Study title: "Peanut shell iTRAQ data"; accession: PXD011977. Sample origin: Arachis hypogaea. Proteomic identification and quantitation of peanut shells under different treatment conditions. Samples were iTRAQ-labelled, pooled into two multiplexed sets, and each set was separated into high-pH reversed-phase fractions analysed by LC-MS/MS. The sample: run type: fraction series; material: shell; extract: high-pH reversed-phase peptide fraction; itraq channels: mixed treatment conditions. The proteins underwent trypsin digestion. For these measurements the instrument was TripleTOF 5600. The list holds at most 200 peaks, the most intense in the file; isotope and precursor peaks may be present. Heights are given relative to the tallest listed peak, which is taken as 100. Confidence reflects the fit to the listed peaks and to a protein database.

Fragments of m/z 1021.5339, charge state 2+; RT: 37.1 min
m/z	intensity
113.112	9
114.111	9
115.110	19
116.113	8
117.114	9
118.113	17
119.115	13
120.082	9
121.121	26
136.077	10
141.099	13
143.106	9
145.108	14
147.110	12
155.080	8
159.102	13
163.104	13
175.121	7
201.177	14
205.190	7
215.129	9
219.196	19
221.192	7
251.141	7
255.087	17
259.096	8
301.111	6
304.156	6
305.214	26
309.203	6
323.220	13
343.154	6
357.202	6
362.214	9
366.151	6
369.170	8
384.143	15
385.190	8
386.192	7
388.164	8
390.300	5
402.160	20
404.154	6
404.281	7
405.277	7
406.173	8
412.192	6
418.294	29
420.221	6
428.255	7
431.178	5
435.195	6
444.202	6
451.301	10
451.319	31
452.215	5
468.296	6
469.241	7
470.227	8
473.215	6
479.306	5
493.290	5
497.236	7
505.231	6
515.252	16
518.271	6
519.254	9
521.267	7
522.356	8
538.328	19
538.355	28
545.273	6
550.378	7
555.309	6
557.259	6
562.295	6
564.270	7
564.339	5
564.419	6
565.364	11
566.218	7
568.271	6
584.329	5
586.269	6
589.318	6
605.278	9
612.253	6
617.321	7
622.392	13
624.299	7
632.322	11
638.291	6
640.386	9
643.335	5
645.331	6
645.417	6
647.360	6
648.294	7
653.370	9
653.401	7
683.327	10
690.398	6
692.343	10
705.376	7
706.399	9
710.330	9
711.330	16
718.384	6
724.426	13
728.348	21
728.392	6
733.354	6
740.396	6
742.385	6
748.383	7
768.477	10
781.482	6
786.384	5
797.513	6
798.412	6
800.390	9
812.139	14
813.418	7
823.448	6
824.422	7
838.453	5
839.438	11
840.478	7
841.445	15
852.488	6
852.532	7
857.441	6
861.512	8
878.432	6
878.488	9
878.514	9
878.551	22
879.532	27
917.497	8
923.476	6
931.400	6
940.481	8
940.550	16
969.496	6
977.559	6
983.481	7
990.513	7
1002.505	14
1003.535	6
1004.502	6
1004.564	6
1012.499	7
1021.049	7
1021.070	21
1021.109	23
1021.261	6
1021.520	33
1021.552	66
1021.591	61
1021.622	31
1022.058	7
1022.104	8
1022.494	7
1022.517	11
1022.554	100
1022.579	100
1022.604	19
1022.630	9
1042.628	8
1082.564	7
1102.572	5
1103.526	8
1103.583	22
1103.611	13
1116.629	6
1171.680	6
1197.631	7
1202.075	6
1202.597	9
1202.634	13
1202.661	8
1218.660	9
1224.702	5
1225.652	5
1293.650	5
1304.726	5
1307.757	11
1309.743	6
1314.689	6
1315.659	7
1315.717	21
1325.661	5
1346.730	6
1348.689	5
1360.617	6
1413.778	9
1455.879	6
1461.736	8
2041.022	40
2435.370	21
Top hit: DGQTLNVLVTYDANSK[iTRAQ8plex]
Match probability: 55%
Annotated peaks: y1 451.32, y2 538.36, tag ion 305.21, reporter ion 121.12, b7 728.35, b4 402.16, reporter ion 115.11, reporter ion 118.11, b5 515.25, b7-NH3 711.33, b8 841.45, reporter ion 119.12, imm. Y 136.08, y10 1413.78, y4-NH3 706.40, reporter ion 114.11, reporter ion 113.11, reporter ion 117.11, reporter ion 116.11, b8-NH3 824.42, b5-H2O 497.24, b3 301.11, b8-H2O 823.45, b9-NH3 923.48, b6-NH3 612.25, y5 838.45, y7 1102.57